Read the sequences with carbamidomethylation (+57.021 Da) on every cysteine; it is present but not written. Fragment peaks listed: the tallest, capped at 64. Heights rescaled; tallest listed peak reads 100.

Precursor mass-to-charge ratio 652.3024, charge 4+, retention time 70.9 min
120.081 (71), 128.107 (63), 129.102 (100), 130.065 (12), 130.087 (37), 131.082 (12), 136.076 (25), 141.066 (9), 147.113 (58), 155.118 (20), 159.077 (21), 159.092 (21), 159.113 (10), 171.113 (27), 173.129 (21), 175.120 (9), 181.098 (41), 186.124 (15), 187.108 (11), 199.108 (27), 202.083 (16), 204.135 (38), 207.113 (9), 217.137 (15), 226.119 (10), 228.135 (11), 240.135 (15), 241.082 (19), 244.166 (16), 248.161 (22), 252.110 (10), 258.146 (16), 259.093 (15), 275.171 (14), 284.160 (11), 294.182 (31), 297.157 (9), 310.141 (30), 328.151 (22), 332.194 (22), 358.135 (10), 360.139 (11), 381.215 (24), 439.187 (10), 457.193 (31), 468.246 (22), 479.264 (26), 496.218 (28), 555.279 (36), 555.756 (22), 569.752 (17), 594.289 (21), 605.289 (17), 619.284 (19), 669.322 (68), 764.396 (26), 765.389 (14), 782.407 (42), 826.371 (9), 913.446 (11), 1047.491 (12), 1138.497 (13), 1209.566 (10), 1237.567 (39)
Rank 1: ADKYFDHNFVPTEEMLNSSSFK
Confidence in the match: 0.99
Lower-ranked matches: none close
Mods: none | Molecular formula: C117H168N28O38S | Monoisotopic mass: 2605.1795 Da | Error: +0.4 ppm | Matched intensity: 65% | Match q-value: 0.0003 | Observed mass: 2605.180 Da
Marked peaks: 120.08 -> immonium F | 129.10 -> y1-H2O | 130.09 -> y1-NH3 | 136.08 -> immonium Y | 147.11 -> y1 | 159.08 -> a2 | 171.11 -> int PT-CO | 181.10 -> int PT-H2O | 199.11 -> int PT | 202.08 -> int NS | 228.14 -> int LN | 241.08 -> int EE-H2O | 252.11 -> int HN | 259.09 -> int EE | 294.18 -> y2 | 297.16 -> b3-H2O | 310.14 -> int PTE-H2O | 328.15 -> int PTE | 360.14 -> int TEE | 381.22 -> y3 | 457.19 -> int PTEE | 468.25 -> y4 | 496.22 -> b8^2 | 555.28 -> y5 | 569.75 -> b9^2 | 619.28 -> b10^2 | 669.32 -> y6 | 764.40 -> y7-H2O | 782.41 -> y7 | 913.45 -> y8 | 1138.50 -> b9 | 1209.57 -> a10 | 1237.57 -> b10

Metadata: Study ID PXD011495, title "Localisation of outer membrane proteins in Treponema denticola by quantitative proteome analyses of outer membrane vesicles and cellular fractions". organism=Treponema denticola ATCC 35405. Experimental condition: strain: ATCC 35405. The sample was digested using trypsin. Note that the data were acquired on Q Exactive with HCD fragmentation.